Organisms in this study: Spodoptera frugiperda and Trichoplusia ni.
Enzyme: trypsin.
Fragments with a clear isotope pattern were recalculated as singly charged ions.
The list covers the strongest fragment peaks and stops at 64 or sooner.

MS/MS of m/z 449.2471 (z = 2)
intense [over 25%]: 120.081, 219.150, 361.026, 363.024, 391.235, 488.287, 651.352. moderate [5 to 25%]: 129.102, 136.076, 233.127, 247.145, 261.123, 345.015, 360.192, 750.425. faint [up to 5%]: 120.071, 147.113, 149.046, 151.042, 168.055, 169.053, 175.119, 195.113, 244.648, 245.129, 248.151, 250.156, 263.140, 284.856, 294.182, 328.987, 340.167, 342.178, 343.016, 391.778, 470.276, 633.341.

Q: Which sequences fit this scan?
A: FVYPPFK 99%

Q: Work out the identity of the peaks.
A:
120.08	F immonium
129.10	y1-H2O
136.08	Y immonium
147.11	y1
195.11	internal PP
219.15	a2
233.13	internal YP-CO
244.65	y4++
245.13	internal PF
247.15	b2
261.12	internal YP
263.14	internal VY
294.18	y2
360.19	internal VYP
391.24	y3
470.28	y4-H2O
488.29	y4
651.35	y5
750.43	y6

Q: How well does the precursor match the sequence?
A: The error is 0.0 ppm relative to the theoretical m/z of 449.2471.

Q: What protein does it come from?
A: Protein kinase C-binding protein 1 isoform X1 (LOC118262204, A0A9R0EWL2, Spodoptera frugiperda), residues 738 to 744 (shared; other genes: 2).